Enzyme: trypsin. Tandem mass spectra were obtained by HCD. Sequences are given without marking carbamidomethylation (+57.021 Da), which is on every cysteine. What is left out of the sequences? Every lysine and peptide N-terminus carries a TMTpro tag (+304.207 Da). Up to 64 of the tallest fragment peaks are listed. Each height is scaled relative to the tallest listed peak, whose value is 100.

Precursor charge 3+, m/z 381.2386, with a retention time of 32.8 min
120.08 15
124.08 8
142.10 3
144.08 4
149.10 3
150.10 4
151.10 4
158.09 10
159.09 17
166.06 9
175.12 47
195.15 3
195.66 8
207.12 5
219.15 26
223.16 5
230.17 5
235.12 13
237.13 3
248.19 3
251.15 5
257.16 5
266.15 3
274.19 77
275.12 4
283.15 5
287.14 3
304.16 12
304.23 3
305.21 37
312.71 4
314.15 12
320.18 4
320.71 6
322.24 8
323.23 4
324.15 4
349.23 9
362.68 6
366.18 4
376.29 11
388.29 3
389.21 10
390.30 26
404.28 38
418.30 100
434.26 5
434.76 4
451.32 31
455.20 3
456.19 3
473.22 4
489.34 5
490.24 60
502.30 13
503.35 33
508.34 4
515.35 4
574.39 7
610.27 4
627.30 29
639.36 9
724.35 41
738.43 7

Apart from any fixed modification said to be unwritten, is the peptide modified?
Negative.

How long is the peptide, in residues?
Residues: 7.

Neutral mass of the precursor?
The neutral mass is 1140.694 Da, from (m/z − 1.00728) × 3.

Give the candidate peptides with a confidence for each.
VVHLDVR - 99%

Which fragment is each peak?
175.12 y1, 274.19 y2, 389.21 y3, 502.30 y4, 639.36 y5, 320.18 y5^2, 738.43 y6, 404.28 b1, 503.35 b2, 320.71 b3^2, 434.76 b5^2, 158.09 y1-NH3, 257.16 y2-NH3, 376.29 a1, 366.18 internal HLD, 305.21 cleaved tag

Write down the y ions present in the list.
y1, y2, y3, y4, y5 and y6.

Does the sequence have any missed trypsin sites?
No.